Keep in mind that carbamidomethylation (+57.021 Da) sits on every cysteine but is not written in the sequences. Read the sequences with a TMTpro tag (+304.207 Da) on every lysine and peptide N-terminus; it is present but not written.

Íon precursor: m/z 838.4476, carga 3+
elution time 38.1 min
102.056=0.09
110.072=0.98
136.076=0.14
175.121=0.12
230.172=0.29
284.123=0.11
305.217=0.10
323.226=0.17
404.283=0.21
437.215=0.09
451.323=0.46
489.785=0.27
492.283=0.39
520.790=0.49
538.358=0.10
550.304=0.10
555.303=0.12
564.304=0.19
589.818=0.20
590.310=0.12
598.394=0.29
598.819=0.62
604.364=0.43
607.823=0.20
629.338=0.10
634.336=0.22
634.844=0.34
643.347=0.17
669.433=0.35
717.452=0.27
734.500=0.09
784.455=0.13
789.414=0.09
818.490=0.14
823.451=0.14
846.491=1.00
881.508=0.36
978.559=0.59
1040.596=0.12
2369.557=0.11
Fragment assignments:
| m/z | ion |
|---|---|
| 451.323 | y1 +K |
| 598.394 | y2 +F |
| 669.433 | y3 +A |
| 784.455 | y4 +D |
| 881.508 | y5 +P |
| 978.559 | y6 +P |
| 489.785 | y6^2 |
| 404.283 | b1 +V |
| 604.364 | b3 +AE |
| 717.452 | b4 +L |
| 846.491 | b5 +E |
| 492.283 | b6^2 +H |
| 520.790 | b7^2 +G |
| 564.304 | b8^2 +S |
| 607.823 | b9^2 +S |
| 643.347 | b10^2 +A |
| 555.303 | b8-H2O^2 |
| 598.819 | b9-H2O^2 |
| 634.336 | b10-H2O^2 |
| 284.123 | int. PDA |
| 437.215 | int. LEHG |
| 102.056 | immonium E |
| 110.072 | immonium H |
| 136.076 | immonium Y |
| 305.217 | intact tag |
Interpretation: VAELEHGSSAYSPPDAFK (confidence 99%)
Monoisotopic mass: 2512.3095 Da
Share of listed intensity explained: 79%
Cleavages seen: 15 of 17
Measured neutral mass: 2512.321 Da
Residues whose order the peaks leave open: A2-E3, Y11-S12

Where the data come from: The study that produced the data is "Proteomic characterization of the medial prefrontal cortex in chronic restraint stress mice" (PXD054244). This sample is of Mus musculus origin. Conditions of this sample: material: medial prefrontal cortex. Peptides were produced with trypsin as the protease. Which instrument? Orbitrap Fusion Lumos.